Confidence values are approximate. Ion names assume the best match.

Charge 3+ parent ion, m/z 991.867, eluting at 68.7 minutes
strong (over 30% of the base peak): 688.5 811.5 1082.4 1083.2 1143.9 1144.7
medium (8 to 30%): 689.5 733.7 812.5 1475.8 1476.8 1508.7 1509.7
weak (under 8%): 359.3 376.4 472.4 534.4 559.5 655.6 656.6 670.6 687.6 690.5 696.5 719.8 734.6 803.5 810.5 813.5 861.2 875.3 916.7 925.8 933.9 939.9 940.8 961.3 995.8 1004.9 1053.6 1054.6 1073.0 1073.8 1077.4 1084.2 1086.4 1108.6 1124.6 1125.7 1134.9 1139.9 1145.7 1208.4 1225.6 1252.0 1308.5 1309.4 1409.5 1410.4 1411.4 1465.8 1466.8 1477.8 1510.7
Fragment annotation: b16^2 at 1143.9, y16^2 at 1082.4, y5 at 688.5, b5 at 811.5, y5 M+1 at 689.5, b5 M+1 at 812.5, b9^2 at 733.7, y12 at 1508.7, y12 M+1 at 1509.7, y13^2 at 933.9, b13^2 at 961.3, b11^2 at 875.3, y8 at 1053.6, y17^2 at 1139.9, y6 at 803.5, b4 at 696.5, b2 at 472.4, b9 at 1465.8, y19^2 at 1252.0, y20^2 at 1308.5, b3 at 559.5, y9 at 1124.6, b15^2 at 1086.4, y18^2 at 1208.4, b9 M+1 at 1466.8, y10 at 1225.6, b8 at 1108.6, y1 at 376.4, y8 M+1 at 1054.6, y3 at 534.4
Proposed peptide: [TMT6plex]-EISHDPSLK[TMT6plex]PWTASYDPGSAK[TMT6plex] - almost certain, 99%
Modifications: a TMT 6/10/11-plex tag on the N-terminus, a TMT 6/10/11-plex tag on K9 and a TMT 6/10/11-plex tag on K21
Molecular formula: C126[13C]12H212N29[15N]3O40
Calculated mass: 2972.5852 Da
Explained intensity: 71%
Protein: Carbonic anhydrase 3 (CA3, Q3SZX4)
Protein positions: 37-57
Taxon: Bos taurus
Neutral mass: 2972.579 Da
Stretches of unproven order: P6-L8, P10-W11, S14-Y15, P17-G18, S19-A20

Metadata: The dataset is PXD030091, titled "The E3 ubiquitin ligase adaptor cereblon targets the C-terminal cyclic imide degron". Species listed for the study: Homo sapiens and Bos taurus. Conditions of this sample: material: eye lens; extract: tryptic peptides, high-pH reversed-phase fraction; fraction: 4. Proteins were cut into peptides with trypsin. MS/MS on Orbitrap Fusion Lumos, fragmentation by CID. Fragments were measured at unit resolution, so match them within 0.5 m/z.